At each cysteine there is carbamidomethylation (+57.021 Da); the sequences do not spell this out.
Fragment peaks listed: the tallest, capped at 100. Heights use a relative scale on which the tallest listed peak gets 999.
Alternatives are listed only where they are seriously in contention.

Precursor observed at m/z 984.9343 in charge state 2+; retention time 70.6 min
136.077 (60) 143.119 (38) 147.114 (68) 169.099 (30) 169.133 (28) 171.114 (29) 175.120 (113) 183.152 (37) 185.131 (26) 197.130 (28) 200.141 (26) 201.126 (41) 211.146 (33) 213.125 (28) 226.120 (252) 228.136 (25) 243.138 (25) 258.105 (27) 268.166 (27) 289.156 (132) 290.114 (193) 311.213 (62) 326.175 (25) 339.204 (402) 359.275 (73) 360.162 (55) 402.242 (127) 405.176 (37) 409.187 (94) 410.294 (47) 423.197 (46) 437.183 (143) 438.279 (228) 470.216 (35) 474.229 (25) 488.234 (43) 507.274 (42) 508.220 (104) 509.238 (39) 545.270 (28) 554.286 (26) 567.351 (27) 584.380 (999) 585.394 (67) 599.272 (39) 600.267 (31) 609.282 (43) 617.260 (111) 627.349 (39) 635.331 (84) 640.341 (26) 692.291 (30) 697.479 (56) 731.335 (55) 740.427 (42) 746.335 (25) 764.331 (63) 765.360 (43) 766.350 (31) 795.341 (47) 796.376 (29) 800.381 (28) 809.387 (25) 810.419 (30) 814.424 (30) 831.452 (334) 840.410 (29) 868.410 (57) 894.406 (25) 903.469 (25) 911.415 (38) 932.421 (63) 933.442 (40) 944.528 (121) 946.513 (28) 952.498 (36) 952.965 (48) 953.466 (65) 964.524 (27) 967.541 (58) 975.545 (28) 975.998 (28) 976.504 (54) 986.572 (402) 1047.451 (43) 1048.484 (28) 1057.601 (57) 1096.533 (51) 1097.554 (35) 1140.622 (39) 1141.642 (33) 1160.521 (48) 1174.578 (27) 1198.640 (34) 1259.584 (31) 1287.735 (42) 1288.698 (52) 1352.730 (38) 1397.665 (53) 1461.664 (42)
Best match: [Formyl]-FNFASDVLDHWADM[Oxidation]EK (confidence 40%) or none of these (confidence 60%)
Neutral mass: 1967.854 Da
Peak assignments: y1 (147.114), y3 (423.197), y6 (795.341), y9 (1160.521), y10 (1259.584), y12 (1461.664), y12^2+ (731.335), b2 (290.114), b3 (437.183), b4 (508.220), y3-H2O (405.176), a3 (409.187)

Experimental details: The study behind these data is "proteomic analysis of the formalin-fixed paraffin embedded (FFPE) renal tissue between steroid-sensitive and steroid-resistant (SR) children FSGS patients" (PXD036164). Taxon: Homo sapiens. The sample: material: kidney biopsy, formalin-fixed paraffin-embedded; clinical group: focal segmental glomerulosclerosis (children). The proteins underwent trypsin digestion. Instrument: Q Exactive HF (fragmentation by HCD).